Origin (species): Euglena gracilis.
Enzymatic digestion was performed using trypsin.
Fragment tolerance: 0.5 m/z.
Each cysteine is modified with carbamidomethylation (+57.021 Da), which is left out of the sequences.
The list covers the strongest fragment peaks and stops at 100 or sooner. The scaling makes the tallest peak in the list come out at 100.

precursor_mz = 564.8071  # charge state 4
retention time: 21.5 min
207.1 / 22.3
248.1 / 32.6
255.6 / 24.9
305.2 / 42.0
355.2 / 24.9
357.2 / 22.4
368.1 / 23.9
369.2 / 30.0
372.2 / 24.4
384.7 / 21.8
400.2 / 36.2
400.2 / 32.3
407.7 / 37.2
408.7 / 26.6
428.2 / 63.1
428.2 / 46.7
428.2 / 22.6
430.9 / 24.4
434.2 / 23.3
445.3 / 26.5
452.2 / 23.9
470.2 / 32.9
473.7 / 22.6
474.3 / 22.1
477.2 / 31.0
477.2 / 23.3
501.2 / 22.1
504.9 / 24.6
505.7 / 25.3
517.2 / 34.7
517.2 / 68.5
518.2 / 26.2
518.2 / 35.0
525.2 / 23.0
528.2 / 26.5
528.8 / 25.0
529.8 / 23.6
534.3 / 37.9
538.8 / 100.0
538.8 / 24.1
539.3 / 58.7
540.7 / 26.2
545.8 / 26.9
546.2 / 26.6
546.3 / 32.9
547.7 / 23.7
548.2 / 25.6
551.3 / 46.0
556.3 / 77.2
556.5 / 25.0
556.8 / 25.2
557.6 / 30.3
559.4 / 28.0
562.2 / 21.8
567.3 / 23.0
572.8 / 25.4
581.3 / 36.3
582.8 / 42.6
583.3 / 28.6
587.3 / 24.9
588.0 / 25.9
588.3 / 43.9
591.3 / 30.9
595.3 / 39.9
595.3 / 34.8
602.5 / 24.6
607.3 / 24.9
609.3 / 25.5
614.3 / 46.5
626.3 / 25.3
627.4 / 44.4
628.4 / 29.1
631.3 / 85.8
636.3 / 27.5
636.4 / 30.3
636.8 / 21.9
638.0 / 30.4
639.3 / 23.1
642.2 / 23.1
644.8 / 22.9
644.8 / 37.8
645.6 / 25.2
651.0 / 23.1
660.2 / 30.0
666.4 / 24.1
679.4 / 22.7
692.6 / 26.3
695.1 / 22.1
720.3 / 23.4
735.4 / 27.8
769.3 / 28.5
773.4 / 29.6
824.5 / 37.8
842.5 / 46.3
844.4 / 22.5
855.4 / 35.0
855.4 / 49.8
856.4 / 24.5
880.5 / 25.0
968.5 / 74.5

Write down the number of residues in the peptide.
22 residues long.

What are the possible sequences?
SRLAKASGAYAIVISHNPDTGK (99%)

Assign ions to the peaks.
305.2 y3, 517.2 y5, 631.3 y6, 855.4 y8, 968.5 y9, 591.3 y11 2+, 626.3 y12 2+, 357.2 b3, 428.2 b4, 556.3 b5, 627.4 b6, 842.5 b9, 538.8 b11 2+, 595.3 b12 2+, 644.8 b13 2+, 609.3 b6-H2O, 824.5 b9-H2O, 518.2 y5 M+1, 856.4 y8 M+1

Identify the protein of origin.
60S large subunit ribosomal protein uL2 (A0A7L5NWP8), residues 124 to 145.

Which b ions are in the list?
b3, b4, b5, b6, b9, b11, b12 and b13.